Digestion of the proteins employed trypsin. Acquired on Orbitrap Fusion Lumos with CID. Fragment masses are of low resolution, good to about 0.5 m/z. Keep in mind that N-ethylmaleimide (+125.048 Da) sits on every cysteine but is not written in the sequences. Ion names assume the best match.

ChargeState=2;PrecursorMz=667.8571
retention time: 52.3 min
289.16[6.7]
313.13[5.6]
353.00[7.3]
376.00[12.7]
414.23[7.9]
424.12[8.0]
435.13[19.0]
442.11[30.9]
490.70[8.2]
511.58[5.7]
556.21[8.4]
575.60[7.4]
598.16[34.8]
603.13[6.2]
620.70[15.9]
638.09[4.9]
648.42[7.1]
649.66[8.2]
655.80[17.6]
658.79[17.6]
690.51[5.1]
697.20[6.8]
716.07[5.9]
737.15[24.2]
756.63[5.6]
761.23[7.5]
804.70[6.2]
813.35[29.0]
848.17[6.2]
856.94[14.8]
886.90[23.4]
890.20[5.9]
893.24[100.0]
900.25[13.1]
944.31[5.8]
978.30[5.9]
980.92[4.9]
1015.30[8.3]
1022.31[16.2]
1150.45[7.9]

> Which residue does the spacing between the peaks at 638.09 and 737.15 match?
It works out to 99.06, which fits valine (V) (residue mass 99.07).

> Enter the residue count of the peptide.
Residues: 12.

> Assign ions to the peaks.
[(313.13, "b4"), (414.23, "a5"), (424.12, "b5-18"), (435.13, "y3"), (442.11, "b5"), (511.58, "y8(2+)"), (575.60, "y10(2+)"), (598.16, "y4"), (638.09, "b7"), (658.79, "precursor-18(2+)"), (697.20, "y5"), (737.15, "b8"), (893.24, "y7"), (900.25, "b9"), (1022.31, "y8"), (1150.45, "y10")]

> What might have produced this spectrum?
#1 AIGAEPVVYPYR 99%

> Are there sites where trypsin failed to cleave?
No, none.

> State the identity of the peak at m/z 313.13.
Peak m/z 313.13 -> b4: the first 4 residues (AIGA), charge 1+.